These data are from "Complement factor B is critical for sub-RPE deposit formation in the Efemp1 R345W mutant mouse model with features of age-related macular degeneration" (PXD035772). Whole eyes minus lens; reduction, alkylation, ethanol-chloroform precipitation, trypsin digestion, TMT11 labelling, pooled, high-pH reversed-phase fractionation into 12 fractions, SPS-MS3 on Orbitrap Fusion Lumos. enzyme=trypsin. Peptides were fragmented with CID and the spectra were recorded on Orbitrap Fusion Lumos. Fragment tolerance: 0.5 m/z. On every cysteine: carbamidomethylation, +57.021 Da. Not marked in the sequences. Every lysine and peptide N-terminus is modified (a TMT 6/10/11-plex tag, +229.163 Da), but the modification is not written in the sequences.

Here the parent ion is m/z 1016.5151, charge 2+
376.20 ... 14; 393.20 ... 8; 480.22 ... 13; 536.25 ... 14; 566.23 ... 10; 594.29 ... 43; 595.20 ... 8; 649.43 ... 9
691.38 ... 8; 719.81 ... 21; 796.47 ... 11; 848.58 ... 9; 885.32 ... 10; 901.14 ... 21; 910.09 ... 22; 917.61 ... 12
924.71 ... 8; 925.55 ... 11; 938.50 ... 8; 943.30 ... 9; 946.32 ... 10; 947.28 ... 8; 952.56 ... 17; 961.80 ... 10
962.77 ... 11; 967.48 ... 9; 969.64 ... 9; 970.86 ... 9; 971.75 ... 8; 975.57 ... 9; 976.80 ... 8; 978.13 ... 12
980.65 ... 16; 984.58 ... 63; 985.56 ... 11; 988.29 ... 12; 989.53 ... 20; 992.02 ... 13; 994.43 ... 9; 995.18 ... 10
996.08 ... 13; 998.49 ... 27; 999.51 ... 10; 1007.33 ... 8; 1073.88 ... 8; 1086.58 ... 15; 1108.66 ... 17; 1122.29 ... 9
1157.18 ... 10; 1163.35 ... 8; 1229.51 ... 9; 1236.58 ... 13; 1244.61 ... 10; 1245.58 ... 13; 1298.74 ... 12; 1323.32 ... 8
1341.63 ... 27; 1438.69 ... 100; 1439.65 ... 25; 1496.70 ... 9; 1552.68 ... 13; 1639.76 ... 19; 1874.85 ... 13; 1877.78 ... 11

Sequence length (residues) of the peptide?
The peptide has 13 residues.

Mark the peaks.
1438.69 -> y10+, 594.29 -> b3+, 1341.63 -> y9+, 1439.65 -> y10+ isotope, 719.81 -> y10++, 1639.76 -> y12+, 376.20 -> y1+, 536.25 -> y2+, 1236.58 -> b9+, 480.22 -> b2+, 1552.68 -> y11+, 925.55 -> y5+, 796.47 -> y4+, 566.23 -> a3+, 1244.61 -> y8+, 649.43 -> y3+, 1496.70 -> b11+, 691.38 -> b4+, 393.20 -> b1+, 595.20 -> b3+ isotope, 1007.33 -> parent-H2O++

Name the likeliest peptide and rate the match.
YSNPPSMTEFLCK
Confidence: almost certain
Alternatives: -